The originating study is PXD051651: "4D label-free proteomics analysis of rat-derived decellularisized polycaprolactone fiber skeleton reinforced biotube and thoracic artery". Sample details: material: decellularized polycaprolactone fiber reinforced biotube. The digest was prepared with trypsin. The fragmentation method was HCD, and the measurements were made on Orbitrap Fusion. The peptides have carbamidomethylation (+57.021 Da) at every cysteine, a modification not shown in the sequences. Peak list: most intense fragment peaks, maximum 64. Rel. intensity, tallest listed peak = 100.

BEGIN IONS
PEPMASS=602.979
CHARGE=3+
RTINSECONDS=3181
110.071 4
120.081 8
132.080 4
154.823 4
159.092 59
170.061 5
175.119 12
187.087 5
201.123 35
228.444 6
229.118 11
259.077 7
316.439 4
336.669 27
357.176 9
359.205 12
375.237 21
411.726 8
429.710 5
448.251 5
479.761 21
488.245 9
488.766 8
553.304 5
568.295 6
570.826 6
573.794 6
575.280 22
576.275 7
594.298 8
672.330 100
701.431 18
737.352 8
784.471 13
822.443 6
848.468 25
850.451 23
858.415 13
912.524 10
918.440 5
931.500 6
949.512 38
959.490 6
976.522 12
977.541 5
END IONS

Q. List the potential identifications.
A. LSVQHDGLVWPSEPSR - 0.90

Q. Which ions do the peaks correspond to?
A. 110.071 -> immonium H; 159.092 -> immonium W; 175.119 -> y1; 201.123 -> b2; 336.669 -> y6++; 359.205 -> y3; 429.710 -> y7++; 488.245 -> y4; 568.295 -> b10++; 575.280 -> y5; 672.330 -> y6; 737.352 -> b7; 822.443 -> a8; 850.451 -> b8; 858.415 -> y7; 931.500 -> b9-H2O; 949.512 -> b9

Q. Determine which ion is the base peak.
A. The identity of the m/z 672.330 peak is y6: the last 6 residues (PSEPSR), charge 1+.

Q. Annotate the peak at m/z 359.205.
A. The peak at m/z 359.205 belongs to y3, i.e. the last 3 residues (PSR), charge 1+.